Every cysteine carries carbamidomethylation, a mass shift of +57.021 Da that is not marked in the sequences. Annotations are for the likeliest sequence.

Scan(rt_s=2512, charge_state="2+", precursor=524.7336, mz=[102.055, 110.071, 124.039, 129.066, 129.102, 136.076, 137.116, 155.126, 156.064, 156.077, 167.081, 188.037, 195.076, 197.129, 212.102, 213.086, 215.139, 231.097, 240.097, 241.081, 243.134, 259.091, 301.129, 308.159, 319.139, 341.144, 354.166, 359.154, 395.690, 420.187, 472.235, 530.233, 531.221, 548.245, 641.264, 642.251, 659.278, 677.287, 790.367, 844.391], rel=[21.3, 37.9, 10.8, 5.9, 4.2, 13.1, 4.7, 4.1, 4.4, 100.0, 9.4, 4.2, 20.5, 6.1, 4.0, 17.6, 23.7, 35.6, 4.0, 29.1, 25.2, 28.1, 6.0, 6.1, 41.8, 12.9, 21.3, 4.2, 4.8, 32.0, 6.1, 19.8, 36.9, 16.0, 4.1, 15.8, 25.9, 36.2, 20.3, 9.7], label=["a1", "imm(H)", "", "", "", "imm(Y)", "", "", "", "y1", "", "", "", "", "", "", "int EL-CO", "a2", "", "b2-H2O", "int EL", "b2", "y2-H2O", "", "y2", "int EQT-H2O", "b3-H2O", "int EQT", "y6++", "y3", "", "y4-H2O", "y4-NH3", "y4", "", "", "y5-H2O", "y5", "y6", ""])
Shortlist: {"EELEQTYH": "99%"}
Mods: none
Chemical formula: C45H65N11O18
Theoretical neutral mass: 1047.4509 Da
Cleavages seen: 6 of 7
Protein: Lamin-B1 (LMNB1, P20700)
Organism: Homo sapiens
Neutral mass: 1047.453 Da

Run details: The sample material stems from Homo sapiens. For these spectra the fragmentation method was HCD.